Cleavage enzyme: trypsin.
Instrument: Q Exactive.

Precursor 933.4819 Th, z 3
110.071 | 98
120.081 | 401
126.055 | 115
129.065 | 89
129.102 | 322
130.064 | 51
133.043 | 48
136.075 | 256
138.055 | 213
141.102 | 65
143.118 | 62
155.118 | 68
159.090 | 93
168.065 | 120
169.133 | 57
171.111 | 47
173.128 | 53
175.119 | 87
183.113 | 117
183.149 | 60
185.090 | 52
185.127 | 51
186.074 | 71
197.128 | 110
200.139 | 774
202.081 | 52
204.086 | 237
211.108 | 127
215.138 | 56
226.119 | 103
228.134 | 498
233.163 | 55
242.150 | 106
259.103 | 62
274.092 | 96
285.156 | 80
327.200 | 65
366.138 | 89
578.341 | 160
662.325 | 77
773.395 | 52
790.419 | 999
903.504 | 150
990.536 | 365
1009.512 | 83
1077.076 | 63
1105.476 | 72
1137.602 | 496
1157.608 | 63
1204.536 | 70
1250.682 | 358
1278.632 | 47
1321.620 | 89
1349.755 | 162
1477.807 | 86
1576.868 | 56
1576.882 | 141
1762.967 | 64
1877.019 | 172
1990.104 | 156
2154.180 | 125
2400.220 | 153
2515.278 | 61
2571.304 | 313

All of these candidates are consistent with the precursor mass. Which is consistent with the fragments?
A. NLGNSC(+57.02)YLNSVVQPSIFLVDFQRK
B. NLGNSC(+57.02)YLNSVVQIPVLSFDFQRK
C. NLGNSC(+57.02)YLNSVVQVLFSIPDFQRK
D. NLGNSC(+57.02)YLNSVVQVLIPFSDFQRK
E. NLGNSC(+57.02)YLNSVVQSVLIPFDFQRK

C - NLGNSC(+57.02)YLNSVVQVLFSIPDFQRK. b and y ions that find a matching peak: 13 for A, 13 for B, 18 for C, 15 for D and 13 for E.

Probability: 0.99
Assignments:
120.081 imm(F)
129.102 y_1-H2O+
133.043 imm(C(cam))
136.075 imm(Y)
143.118 internal LG-CO
171.111 internal LG
200.139 a_2+
202.081 internal NS
211.108 b_2-NH3+
228.134 b_2+
259.103 internal GNS
285.156 b_3+
327.200 internal VVQ
578.341 y_4+
773.395 y_6-NH3+
790.419 y_6+
903.504 y_7+
990.536 y_8+
1077.076 y_18++
1105.476 b_10-H2O+
1137.602 y_9+
1204.536 b_11-H2O+
1250.682 y_10+
1321.620 b_12+
1349.755 y_11+
1477.807 y_12+
1576.882 y_13+
1762.967 y_15+
1877.019 y_16+
1990.104 y_17+
2400.220 y_20+
2571.304 y_22+